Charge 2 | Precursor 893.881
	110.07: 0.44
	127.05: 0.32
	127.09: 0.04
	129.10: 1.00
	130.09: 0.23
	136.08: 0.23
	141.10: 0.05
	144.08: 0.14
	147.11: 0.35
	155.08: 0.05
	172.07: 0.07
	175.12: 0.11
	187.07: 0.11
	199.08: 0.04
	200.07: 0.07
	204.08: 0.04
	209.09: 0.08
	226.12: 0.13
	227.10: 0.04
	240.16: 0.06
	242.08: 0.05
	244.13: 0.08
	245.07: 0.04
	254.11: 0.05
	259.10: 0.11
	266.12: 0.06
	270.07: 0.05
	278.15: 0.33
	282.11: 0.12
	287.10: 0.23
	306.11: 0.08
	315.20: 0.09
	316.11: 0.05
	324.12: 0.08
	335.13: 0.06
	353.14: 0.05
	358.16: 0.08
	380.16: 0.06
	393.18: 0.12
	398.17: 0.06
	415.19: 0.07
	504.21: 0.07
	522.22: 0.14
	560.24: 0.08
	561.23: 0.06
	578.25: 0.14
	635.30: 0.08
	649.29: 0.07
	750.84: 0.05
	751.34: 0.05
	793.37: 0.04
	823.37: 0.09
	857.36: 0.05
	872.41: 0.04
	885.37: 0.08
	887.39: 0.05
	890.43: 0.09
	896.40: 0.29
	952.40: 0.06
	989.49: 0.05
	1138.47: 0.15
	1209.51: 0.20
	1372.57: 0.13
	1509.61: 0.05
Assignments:
147.11 y1+ +K
278.15 y2+ +M
393.18 y3+ +D
522.22 y4+ +E
635.30 y5+ +I
823.37 y7+ +GM
952.40 y8+ +E
1138.47 y10+ +GE
1209.51 y11+ +A
1372.57 y12+ +Y
750.84 y13++ +K
172.07 b1+ +(+57.02)-N
287.10 b2+ +D
415.19 b3+ +K
578.25 b4+ +Y
649.29 b5+ +A
1509.61 b13+
129.10 y1-H2O+
130.09 y1-NH3+
504.21 y4-H2O+
270.07 b2-NH3+
398.17 b3-NH3+
560.24 b4-H2O+
144.08 a1+
259.10 a2+
885.37 precursor-NH3++
187.07 int. GE
244.13 int. DK
245.07 int. ED
316.11 int. GEE
358.16 int. IED
136.08 imm Y
751.34 y13++ iso1
Top hit: (+57.02)-NDKYAGEEGMIEDMK 85%; or something unlisted 15%
Elemental formula: C73H115N19O29S2 | Calculated mass: 1785.7550 Da | Share of listed intensity explained: 63% | Cleavages seen: 12 of 14 | Protein: Protein polybromo-1 (PBRM1, Q86U86) | Taxon: Homo sapiens

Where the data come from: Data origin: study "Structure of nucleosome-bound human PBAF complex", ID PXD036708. The specimen is from Homo sapiens. For digestion, trypsin was used. Run on Q Exactive, fragmented with HCD.